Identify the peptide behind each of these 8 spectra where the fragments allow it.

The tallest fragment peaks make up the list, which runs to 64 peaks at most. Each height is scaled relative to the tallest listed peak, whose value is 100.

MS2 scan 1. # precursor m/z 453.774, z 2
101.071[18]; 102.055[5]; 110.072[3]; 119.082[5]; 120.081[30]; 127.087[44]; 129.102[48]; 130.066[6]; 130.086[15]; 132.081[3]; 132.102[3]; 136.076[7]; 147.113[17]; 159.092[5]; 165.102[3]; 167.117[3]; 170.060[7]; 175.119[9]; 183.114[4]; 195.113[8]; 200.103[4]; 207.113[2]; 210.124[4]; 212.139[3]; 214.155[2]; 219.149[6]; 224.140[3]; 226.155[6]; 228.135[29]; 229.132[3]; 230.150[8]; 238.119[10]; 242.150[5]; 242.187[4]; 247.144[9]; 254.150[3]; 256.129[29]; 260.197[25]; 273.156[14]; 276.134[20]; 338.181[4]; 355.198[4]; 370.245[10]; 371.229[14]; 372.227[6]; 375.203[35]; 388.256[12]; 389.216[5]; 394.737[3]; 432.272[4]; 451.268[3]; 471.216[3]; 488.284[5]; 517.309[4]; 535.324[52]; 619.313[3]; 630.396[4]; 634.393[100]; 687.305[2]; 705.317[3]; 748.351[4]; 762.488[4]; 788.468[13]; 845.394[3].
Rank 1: TK(carb)VFQLK (50%) or (carb)-TKVFQLK (40%)
Labelled peaks, taking the likeliest candidate: Q immonium at 101.07, F immonium at 120.08, y1-18 at 129.10, y1-17 at 130.09, y1 at 147.11, QL-28 internal at 214.16, VF-28 internal at 219.15, QL internal at 242.15, y2-18 at 242.19, VF internal at 247.14, b2-17 at 256.13, y2 at 260.20, b2 at 273.16, FQ internal at 276.13, b3-17 at 355.20, y3-18 at 370.25, y3-17 at 371.23, b3 at 372.23, VFQ internal at 375.20, y3 at 388.26, FQL internal at 389.22, y6-17(2+) at 394.74, VFQL internal at 488.28, y4 at 535.32, y5 at 634.39, y6-17 at 788.47

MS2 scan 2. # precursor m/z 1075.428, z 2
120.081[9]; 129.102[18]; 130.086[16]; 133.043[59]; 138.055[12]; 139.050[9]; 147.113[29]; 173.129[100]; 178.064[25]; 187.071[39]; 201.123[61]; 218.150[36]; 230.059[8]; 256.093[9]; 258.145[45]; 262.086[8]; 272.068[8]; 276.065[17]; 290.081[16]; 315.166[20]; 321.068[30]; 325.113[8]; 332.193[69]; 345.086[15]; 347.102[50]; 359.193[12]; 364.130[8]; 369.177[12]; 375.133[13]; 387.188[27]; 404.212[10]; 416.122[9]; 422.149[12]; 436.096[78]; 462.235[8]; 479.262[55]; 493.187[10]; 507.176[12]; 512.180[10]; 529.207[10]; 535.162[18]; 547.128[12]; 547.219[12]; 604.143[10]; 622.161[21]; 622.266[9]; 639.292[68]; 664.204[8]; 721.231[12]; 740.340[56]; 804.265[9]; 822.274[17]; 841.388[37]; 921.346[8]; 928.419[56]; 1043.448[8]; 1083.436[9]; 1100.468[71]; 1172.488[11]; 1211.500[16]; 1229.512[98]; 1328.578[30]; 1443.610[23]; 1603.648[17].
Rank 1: SLGEC(cam)C(cam)DVED(cam)STTC(cam)FNAK (70%) or SLGEC(cam)C(cam)DVE(cam)DSTTC(cam)FNAK (5%) or something unlisted (25%)
Labelled peaks, taking the likeliest candidate: F immonium at 120.08, y1-18 at 129.10, y1-17 at 130.09, C(cam) immonium at 133.04, y1 at 147.11, a2 at 173.13, GE internal at 187.07, b2 at 201.12, y2 at 218.15, b3 at 258.15, TC(cam) internal at 262.09, EC(cam)-18 internal at 272.07, C(cam)D internal at 276.07, EC(cam) internal at 290.08, y3-17 at 315.17, C(cam)C(cam) internal at 321.07, y3 at 332.19, GEC(cam) internal at 347.10, a4 at 359.19, b4-18 at 369.18, C(cam)DV internal at 375.13, b4 at 387.19, C(cam)FN internal at 422.15, C(cam)C(cam)D internal at 436.10, y4-17 at 462.24, y4 at 479.26, C(cam)FNA internal at 493.19, b5-18 at 529.21, C(cam)C(cam)DV internal at 535.16, b5 at 547.22, y5-17 at 622.27, y5 at 639.29, y6 at 740.34, b7-18 at 804.27, b7 at 822.27, y7 at 841.39, b8 at 921.35, y8 at 928.42, y9-17 at 1083.44, y9 at 1100.47, y10-18 at 1211.50, y10 at 1229.51, y11 at 1328.58, y12 at 1443.61, y13 at 1603.65

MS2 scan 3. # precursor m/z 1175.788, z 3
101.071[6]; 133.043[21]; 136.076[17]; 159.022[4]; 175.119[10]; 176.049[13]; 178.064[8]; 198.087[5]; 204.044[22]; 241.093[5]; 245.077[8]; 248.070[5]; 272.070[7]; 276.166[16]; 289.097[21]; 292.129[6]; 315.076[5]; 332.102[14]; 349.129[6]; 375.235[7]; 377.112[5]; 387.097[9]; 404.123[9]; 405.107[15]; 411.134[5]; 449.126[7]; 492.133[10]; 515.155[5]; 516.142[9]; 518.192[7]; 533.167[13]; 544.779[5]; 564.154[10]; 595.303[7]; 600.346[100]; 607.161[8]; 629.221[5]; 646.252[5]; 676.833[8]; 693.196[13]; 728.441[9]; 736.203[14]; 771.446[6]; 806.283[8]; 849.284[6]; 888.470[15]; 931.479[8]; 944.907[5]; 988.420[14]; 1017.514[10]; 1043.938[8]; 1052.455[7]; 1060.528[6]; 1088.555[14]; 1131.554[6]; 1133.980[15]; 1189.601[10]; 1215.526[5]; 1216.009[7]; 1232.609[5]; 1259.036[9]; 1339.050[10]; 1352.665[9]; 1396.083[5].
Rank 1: (carb)-C(cam)QC(cam)DELC(cam)SYYQSC(cam)C(cam)TDYTAEC(cam)KPQVTR (90%)
Labelled peaks: Q immonium at 101.07, C(cam) immonium at 133.04, Y immonium at 136.08, y1 at 175.12, a1 at 176.05, b1 at 204.04, DE internal at 245.08, C(cam)S internal at 248.07, y2 at 276.17, QC(cam) internal at 289.10, YQ internal at 292.13, b2-17 at 315.08, b2 at 332.10, y3 at 375.24, C(cam)TD internal at 377.11, C(cam)DE-18 internal at 387.10, QC(cam)D internal at 404.12, C(cam)DE internal at 405.11, C(cam)SY internal at 411.13, b3 at 492.13, C(cam)DEL internal at 518.19, QC(cam)DE internal at 533.17, y9(2+) at 544.78, y10(2+) at 595.30, y5 at 600.35, b4 at 607.16, y11(2+) at 676.83, y6 at 728.44, b5 at 736.20, b6 at 849.28, y7 at 888.47, y15(2+) at 944.91, y16(2+) at 988.42, y8 at 1017.51, y17-17(2+) at 1043.94, y17(2+) at 1052.46, y9 at 1088.56, y18(2+) at 1133.98, y10 at 1189.60, y20(2+) at 1259.04, y21(2+) at 1339.05, y11 at 1352.67

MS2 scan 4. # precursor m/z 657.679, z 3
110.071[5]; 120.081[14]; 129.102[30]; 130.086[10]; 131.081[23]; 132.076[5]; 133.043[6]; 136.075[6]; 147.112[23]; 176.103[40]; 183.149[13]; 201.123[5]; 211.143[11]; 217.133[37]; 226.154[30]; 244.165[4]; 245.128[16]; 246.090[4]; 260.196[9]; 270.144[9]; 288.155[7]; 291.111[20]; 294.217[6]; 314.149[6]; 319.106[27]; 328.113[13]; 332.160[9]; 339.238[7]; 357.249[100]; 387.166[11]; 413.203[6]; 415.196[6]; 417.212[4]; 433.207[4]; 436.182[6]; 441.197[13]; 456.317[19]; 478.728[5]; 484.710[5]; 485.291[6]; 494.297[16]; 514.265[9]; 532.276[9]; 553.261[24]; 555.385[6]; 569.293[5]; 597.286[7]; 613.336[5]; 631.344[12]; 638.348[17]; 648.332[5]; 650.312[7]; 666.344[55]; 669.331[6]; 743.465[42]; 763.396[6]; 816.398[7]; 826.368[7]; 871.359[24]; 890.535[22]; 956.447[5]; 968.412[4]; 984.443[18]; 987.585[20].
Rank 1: (cam)-TC(cam)PKPDDLPFSTVVPLK (80%) or something unlisted (20%)
Labelled peaks: F immonium at 120.08, y1-18 at 129.10, y1-17 at 130.09, a1 at 131.08, C(cam) immonium at 133.04, y1 at 147.11, LP-28 internal at 183.15, TV internal at 201.12, LP internal at 211.14, PF-28 internal at 217.13, PK internal at 226.15, PF internal at 245.13, y2 at 260.20, STV-18 internal at 270.14, STV internal at 288.16, a2 at 291.11, PFS-18 internal at 314.15, b2 at 319.11, PDD internal at 328.11, PFS internal at 332.16, y3-18 at 339.24, y3 at 357.25, PFST internal at 433.21, b7(2+) at 436.18, PDDL internal at 441.20, y4 at 456.32, y9-18(2+) at 485.29, y9(2+) at 494.30, PFSTV internal at 532.28, PKPDD internal at 553.26, y5 at 555.39, PFSTVV internal at 631.34, PKPDDL internal at 666.34, y7 at 743.47, b7 at 871.36, y8 at 890.54, a8 at 956.45, b8 at 984.44, y9 at 987.59

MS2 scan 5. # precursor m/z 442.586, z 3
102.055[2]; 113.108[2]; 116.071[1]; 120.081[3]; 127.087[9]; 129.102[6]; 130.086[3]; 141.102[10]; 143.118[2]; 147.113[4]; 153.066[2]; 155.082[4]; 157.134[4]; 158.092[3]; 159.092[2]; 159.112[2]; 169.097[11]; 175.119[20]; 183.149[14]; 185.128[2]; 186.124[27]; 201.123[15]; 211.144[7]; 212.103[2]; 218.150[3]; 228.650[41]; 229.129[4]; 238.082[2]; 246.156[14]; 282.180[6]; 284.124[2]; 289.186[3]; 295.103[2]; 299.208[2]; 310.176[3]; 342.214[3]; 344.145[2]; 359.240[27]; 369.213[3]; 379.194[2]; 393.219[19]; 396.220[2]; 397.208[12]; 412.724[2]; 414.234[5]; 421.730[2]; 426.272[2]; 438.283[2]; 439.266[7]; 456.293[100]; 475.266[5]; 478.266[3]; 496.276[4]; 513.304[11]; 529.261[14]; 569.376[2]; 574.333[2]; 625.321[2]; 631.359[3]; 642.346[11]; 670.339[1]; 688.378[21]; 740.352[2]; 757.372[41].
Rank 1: (cam)-DLKVEDIPLAR (65%) or D(cam)LKVEDIPLAR (5%) or something unlisted (30%)
Labelled peaks, taking the likeliest candidate: E immonium at 102.06, LA-28 internal at 157.13, y1-17 at 158.09, y1 at 175.12, IP-28 internal at 183.15, LA internal at 185.13, IP internal at 211.14, y4(2+) at 228.65, y2-17 at 229.13, y2 at 246.16, PLA internal at 282.18, y3-17 at 342.21, VED internal at 344.15, y3 at 359.24, b3-18 at 396.22, b3-17 at 397.21, b3 at 414.23, y4-18 at 438.28, y4-17 at 439.27, y4 at 456.29, b4-17 at 496.28, b4 at 513.30, y5 at 569.38, b5-17 at 625.32, b5 at 642.35, b6-17 at 740.35, b6 at 757.37

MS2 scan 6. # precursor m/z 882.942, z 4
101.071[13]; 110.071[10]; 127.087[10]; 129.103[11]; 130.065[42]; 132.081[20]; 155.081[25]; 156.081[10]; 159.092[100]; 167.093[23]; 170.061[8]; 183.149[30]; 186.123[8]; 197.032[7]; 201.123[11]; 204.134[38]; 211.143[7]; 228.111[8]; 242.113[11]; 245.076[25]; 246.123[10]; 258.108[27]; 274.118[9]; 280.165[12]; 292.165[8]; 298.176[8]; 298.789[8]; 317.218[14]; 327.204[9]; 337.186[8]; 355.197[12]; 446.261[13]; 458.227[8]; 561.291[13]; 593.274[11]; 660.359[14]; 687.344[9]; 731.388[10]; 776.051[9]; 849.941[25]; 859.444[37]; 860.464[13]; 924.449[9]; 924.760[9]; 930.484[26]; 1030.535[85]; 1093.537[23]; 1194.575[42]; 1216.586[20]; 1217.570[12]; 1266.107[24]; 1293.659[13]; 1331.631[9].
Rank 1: WSGPLSLQEVDEQPQHPLH(cam)VTYAGAAVDELGK (20%) or WSGPLSLQEVDEQPQH(cam)PLHVTYAGAAVDELGK (20%) or something unlisted (60%)
Labelled peaks, taking the likeliest candidate: Q immonium at 101.07, H immonium at 110.07, GP-28 internal at 127.09, y1-18 at 129.10, GP internal at 155.08, W immonium at 159.09, PL-28 internal at 183.15, y2-18 at 186.12, LS internal at 201.12, y2 at 204.13, PL internal at 211.14, SGP internal at 242.11, DE internal at 245.08, a2 at 246.12, QE internal at 258.11, b2 at 274.12, PLS-18 internal at 280.17, PLS internal at 298.18, y3 at 317.22, SGPL internal at 355.20, y4 at 446.26, y5 at 561.29, y6 at 660.36, y19(3+) at 687.34, y7 at 731.39, y9 at 859.44, y10 at 930.48, y19(2+) at 1030.54, y11 at 1093.54, b11-18 at 1194.58, y22(2+) at 1216.59, y23(2+) at 1266.11, y13 at 1293.66

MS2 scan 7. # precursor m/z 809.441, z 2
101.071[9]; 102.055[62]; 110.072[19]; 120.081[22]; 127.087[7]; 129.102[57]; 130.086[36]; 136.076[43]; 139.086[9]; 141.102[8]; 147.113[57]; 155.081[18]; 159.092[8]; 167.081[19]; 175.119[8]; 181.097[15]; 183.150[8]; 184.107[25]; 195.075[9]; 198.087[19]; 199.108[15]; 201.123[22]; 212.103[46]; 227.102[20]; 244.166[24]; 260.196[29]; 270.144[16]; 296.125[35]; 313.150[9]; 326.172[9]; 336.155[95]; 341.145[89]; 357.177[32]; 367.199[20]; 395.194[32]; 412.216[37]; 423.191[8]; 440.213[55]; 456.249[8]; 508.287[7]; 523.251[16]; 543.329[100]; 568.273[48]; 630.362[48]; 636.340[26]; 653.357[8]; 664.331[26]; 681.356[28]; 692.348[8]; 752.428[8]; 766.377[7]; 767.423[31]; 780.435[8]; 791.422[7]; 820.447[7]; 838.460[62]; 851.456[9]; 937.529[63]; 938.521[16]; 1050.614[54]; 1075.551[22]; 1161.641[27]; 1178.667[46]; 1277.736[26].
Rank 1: (cam)-GPEVQLVAHSPWLK (65%) or something unlisted (35%)
Labelled peaks: Q immonium at 101.07, E immonium at 102.06, H immonium at 110.07, y1-18 at 129.10, y1-17 at 130.09, y1 at 147.11, W immonium at 159.09, a2 at 184.11, PE-28 internal at 199.11, b2 at 212.10, PE internal at 227.10, y2 at 260.20, a3 at 313.15, PEV internal at 326.17, b3 at 341.15, EVQ internal at 357.18, a4 at 412.22, b4 at 440.21, y4 at 543.33, b5 at 568.27, y5 at 630.36, a6 at 653.36, b6-17 at 664.33, b6 at 681.36, y6 at 767.42, y7-18 at 820.45, y7 at 838.46, b8 at 851.46, y8 at 937.53, y9 at 1050.61, b10 at 1075.55, y10-17 at 1161.64, y10 at 1178.67, y11 at 1277.74

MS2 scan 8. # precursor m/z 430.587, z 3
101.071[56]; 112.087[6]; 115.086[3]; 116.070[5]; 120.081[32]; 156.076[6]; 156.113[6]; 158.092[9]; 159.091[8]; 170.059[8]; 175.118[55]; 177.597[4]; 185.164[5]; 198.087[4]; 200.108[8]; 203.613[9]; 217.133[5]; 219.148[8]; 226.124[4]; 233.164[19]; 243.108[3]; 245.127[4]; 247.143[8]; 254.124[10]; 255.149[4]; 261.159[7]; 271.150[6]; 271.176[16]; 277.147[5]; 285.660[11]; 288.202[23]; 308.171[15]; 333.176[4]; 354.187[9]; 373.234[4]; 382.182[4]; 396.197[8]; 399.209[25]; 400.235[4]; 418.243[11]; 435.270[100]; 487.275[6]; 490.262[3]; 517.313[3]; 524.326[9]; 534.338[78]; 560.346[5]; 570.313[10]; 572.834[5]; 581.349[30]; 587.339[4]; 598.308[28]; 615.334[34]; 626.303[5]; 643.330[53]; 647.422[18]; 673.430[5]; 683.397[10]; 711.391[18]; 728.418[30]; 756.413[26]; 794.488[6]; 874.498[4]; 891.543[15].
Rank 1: (cam)-ANRPFLVFIR (90%)
Labelled peaks: a1 at 101.07, R-17 immonium at 112.09, F immonium at 120.08, y1-17 at 158.09, y1 at 175.12, b3(2+) at 200.11, PF-28 internal at 217.13, VF-28 internal at 219.15, FL-28 internal at 233.16, b2 at 243.11, PF internal at 245.13, VF internal at 247.14, FL internal at 261.16, NR internal at 271.15, y2-17 at 271.18, y2 at 288.20, b3-17 at 382.18, b3 at 399.21, y3-17 at 418.24, y3 at 435.27, y4-17 at 517.31, y8(2+) at 524.33, y4 at 534.34, y9-17(2+) at 572.83, y9(2+) at 581.35, a5 at 615.33, b5-17 at 626.30, b5 at 643.33, y5 at 647.42, a6 at 728.42, b6 at 756.41, y6 at 794.49, y7 at 891.54

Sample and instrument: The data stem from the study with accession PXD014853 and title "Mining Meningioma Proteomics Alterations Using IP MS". Sample species: Homo sapiens. Interaction partners of Annexin A2 (ANXA2) were sought in meningioma brain tumor tissue by immunoprecipitation with an ANXA2-specific antibody followed by LC-MS/MS. This belongs to a larger proteomics study of meningioma grades versus non-tumor controls. Sample conditions: material: brain tumor tissue lysate; treatment: immunoprecipitation with anti-ANXA2 antibody; extract: ANXA2 immunoprecipitate, SDS-PAGE separated. The proteins were cleaved with trypsin. These are HCD spectra acquired on Q Exactive.